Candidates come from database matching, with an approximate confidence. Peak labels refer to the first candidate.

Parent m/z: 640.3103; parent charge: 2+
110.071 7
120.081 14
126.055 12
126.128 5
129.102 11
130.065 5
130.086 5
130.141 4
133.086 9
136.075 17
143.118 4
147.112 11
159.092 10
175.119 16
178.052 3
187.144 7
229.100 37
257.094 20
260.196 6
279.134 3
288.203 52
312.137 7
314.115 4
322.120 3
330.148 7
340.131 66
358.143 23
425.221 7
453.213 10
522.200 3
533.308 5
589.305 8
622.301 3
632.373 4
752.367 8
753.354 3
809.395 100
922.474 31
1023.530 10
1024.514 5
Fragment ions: y1+ +R 175.12, y2+ +I 288.20, y4+ +WD 589.31, y5+ +Y 752.37, y6+ +G 809.40, y7+ +L 922.47, y8+ +T 1023.53, b1+ +(+27.99)-P 126.06, b2+ +M 257.09, b3+ +T 358.14, b3-H2O+ 340.13, b4-H2O+ 453.21, a2+ 229.10, a3+ 330.15, int. GYWD 522.20, Y immonium 136.08, W immonium 159.09
Putative peptide: (+27.99)-PMTLGYWDIR
Conf.: 0.85
Other contenders: another sequence or form - 0.15
Modified residues: formylation on the N-terminus | Formula: C59H86N14O16S | Calculated mass: 1278.6067 Da | Explained intensity: 76% | Cleavages seen: 8 of 9 | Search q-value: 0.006 | Measured neutral mass: 1278.606 Da | Order not shown by the fragments: W7-D8

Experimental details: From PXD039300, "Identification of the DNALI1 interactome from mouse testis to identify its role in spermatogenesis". The specimen is from Mus musculus. Sample conditions: material: testis; genotype: wild type; treatment: anti-DNALI1 immunoprecipitation; extract: anti-DNALI1 immunoprecipitate; method: Orbitrap Fusion HCD DDA. Proteolysis: trypsin. Peaks come from MaxQuant's processed lists, in which most multiply charged fragments are given as 1+.